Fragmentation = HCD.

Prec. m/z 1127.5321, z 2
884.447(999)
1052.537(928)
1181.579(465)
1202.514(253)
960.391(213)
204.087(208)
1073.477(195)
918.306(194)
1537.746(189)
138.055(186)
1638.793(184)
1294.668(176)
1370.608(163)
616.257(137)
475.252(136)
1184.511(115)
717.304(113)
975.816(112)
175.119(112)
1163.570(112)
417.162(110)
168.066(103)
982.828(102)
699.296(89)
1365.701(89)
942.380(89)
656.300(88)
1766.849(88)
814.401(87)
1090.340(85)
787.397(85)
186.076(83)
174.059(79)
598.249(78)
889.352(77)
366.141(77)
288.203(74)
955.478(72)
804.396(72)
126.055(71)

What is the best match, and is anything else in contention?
{"TDEAAGATGDAIEPAPPSQGAEAK": "99%"}

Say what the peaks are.
417.16  b4
475.25  y5
598.25  b7-18
616.26  b7
699.30  b8-18
717.30  b8
787.40  y8
884.45  y9
889.35  b10
942.38  b11-18
955.48  y10
960.39  b11
1052.54  y11
1073.48  b12
1163.57  y12-18
1181.58  y12
1184.51  b13-18
1202.51  b13
1294.67  y13
1365.70  y14
1370.61  b15
1537.75  y16
1638.79  y17
1766.85  y19

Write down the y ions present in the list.
y5, y8, y9, y10, y11, y12, y13, y14, y16, y17 and y19.

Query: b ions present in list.
b4, b7, b8, b10, b11, b12, b13 and b15.

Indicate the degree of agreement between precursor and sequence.
Theoretical m/z = 1127.5271, thus error = +4.4 ppm.

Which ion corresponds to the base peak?
m/z 884.447 represents y9, namely the last 9 residues (PPSQGAEAK), charge 1+.